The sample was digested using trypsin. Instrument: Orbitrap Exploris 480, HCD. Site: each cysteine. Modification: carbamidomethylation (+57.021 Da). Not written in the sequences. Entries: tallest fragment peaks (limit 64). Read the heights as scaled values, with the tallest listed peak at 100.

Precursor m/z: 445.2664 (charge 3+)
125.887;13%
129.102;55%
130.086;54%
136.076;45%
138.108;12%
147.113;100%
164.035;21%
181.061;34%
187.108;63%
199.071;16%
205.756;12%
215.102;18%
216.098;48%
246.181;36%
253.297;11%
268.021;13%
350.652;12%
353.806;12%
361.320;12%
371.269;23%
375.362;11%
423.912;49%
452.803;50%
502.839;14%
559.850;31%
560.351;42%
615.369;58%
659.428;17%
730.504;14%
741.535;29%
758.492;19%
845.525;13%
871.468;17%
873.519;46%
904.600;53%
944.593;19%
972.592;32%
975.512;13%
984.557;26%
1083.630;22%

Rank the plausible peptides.
SQDVYLRLLVK, 99%

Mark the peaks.
mz,ion
147.113,y1
187.108,int(DV-CO)
615.369,y10-NH3++
129.102,y1-H2O
130.086,y1-NH3
904.600,y7
452.803,y7++
216.098,b2
136.076,Y immonium
560.351,y9++ iso1
246.181,y2
559.850,y9++
741.535,y6
371.269,y6++
215.102,int(DV)
199.071,b2-NH3

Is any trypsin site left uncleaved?
The peptide has 1, after R7.

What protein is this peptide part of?
Large ribosomal subunit protein eL18 (LOC113498215, A0A7E5W030), residues 545 to 555.

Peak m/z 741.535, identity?
Ion y6 is the peak at m/z 741.535: the last 6 residues (LRLLVK), charge 1+.